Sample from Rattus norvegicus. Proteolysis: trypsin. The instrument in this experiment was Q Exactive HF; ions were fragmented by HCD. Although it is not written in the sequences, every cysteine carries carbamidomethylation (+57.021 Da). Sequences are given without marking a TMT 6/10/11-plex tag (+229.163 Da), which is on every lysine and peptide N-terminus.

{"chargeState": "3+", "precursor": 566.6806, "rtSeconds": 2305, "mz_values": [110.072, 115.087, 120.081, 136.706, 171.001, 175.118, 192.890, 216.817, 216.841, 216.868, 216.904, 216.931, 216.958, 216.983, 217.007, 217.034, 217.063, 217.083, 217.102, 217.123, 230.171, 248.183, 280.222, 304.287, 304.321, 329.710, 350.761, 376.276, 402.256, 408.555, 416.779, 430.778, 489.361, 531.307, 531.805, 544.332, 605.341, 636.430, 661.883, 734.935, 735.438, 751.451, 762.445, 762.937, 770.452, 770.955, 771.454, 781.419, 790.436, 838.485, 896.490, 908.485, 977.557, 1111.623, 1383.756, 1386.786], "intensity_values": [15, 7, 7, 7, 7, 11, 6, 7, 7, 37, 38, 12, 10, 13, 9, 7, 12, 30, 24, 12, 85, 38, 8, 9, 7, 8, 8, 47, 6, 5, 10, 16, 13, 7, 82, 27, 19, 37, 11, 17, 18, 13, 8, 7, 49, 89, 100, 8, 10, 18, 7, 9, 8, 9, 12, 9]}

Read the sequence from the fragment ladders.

At charge 3+, a precursor m/z of 566.6806 gives a neutral mass of 1697.020 Da.

y series read C-terminus first; origin at water plus a proton (19.018):
y1 376.276: +357.258 = K(+229.16)
y2 489.361: +113.085 = L/I
y3 636.430: +147.069 = F
y4 751.451: +115.021 = D
y5 838.485: +87.034 = S
How far from the last y ion to MH+? 859.54 = a gap, left open

Together the steps give <gap 859.54>SDFLK, with each open stretch written as its mass. Any L could be I.

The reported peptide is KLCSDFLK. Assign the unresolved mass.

- (tmt)-K(tmt)LC(cam): calculated 859.536, observed 859.54
Total: 1697.015 Da calculated, 1697.020 Da from the precursor.

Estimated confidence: high, 99%
Peak assignments:
376.276  y1
489.361  y2
636.430  y3
751.451  y4
838.485  y5
350.761  b2++
430.778  b3++
531.805  b5++
605.341  b6++
661.883  b7++
120.081  imm F
230.171  whole tag